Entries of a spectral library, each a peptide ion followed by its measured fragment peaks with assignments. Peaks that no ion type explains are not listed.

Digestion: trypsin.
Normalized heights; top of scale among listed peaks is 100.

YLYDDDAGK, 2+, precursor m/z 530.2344
136.076	100	imm. Y
204.134	13	y2
249.160	35	a2
275.170	10	y3
279.096	2	internal YD
390.199	6	y4
505.227	8	y5
620.252	12	y6
783.318	46	y7
896.403	10	y8
Confidence: very strong, 99%

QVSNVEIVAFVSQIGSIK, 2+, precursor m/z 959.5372
101.070	21	a1
120.082	65	imm. F
200.136	63	a2
228.133	31	b2
301.150	16	internal VSN
404.248	25	y4
412.178	23	b4-NH3
511.252	55	b5-NH3
517.337	19	y5
640.293	31	b6-NH3
657.322	18	b6
732.428	46	y7
770.395	16	b7
978.559	58	y9
1049.598	100	y10
1148.671	94	y11
1261.758	49	y12
1390.796	74	y13
1690.940	19	y16
Confidence: very strong, 99%

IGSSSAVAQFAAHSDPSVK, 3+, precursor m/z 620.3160
110.071	14	imm. H
120.080	65	imm. F
171.112	53	b2
258.143	17	b3
430.266	100	y4
602.310	13	b7
632.327	16	y6
769.385	28	y7
840.423	27	y8
911.457	39	y9
1058.525	45	y10
1168.572	11	y11-H2O
1169.563	14	y11-NH3
1186.588	22	y11
1257.620	77	y12
1356.692	32	y13
1427.726	12	y14
1601.802	9	y16
1745.851	21	y18
Confidence: very strong, 99%

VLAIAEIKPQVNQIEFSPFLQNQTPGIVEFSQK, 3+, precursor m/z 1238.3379
120.081	4	imm. F
129.101	12	y1-H2O
147.113	4	y1
245.129	10	internal PF
284.197	20	b3
358.213	6	internal PFL
362.208	15	y3
369.285	4	a4
397.283	6	b4
486.273	8	internal PFLQ
509.273	15	y4
567.286	4	internal PQVNQ
597.361	26	b6
638.313	23	y5
680.374	4	internal PQVNQI
710.448	15	b7
728.372	6	internal PFLQNQ
737.382	23	y6
986.523	6	y9-H2O
1004.541	100	y9
1105.588	29	y10
1162.729	8	b11
1216.622	8	y11-NH3
1233.652	10	y11
1276.756	5	b12
1329.670	4	y12-H2O
1347.689	22	y12
1404.816	8	b13
1458.728	8	y13-NH3
1475.744	10	y13
1517.904	13	b14
1588.843	6	y14
1646.952	4	b15
1794.011	4	b16
1815.936	10	y16-NH3
1832.952	23	y16
1881.066	6	b17
1919.973	4	y17
Confidence: very strong, 99%

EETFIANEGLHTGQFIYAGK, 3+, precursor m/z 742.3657
102.056	9	a1
110.071	8	imm. H
120.081	50	imm. F
129.101	100	y1-H2O
136.075	12	imm. Y
147.112	12	y1
204.134	16	y2
241.083	9	b2-H2O
259.093	9	b2
275.172	14	y3
342.129	13	b3-H2O
438.230	17	y4
489.199	5	b4-H2O
883.465	10	y8
984.511	18	y9
1121.566	15	y10
1291.657	9	y12
1534.767	9	y14
1587.796	6	y15-H2O
1605.802	21	y15
1718.875	11	y16
Confidence: very strong, 99%